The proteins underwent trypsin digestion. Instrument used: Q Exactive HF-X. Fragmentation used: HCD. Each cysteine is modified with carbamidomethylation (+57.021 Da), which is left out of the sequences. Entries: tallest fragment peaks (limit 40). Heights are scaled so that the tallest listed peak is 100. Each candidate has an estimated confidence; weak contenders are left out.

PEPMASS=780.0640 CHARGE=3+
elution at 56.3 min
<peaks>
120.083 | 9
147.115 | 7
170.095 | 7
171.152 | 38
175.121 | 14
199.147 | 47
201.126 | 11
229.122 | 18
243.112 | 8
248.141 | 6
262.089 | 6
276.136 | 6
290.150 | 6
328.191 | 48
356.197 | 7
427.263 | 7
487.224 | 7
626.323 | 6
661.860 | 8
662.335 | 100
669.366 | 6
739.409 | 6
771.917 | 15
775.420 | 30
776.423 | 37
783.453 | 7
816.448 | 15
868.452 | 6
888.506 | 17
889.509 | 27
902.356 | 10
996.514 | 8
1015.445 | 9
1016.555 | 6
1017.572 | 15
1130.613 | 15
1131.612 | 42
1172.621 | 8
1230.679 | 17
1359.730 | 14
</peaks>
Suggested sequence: FHEMNQDILTLQEIYQSTK
Match probability: 0.90
Runners-up: none
Modifications: none
Chemical formula: C103H160N26O34S
Monoisotopic mass: 2337.1311 Da
Mass error: +16.7 ppm
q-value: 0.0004
Protein: Phosphotransferase (CKN69_08410, A0A2R7ZZV2)
Fragment annotation: 147.115: y1 | 626.323: y5 | 739.409: y6 | 868.452: y7 | 996.514: y8 | 776.423: y13 2+ | 902.356: b7 | 1015.445: b8 | 120.083: imm. F
Further peaks fit a co-eluting peptide: VVEVNQLLPQFDR/2 at m/z 778.94, with 175.121: y1 | 199.147: b2 | 290.150: y2 | 328.191: b3 | 427.263: b4 | 662.335: y5 | 669.366: b6 | 775.420: y6 | 888.506: y7 | 1130.613: y9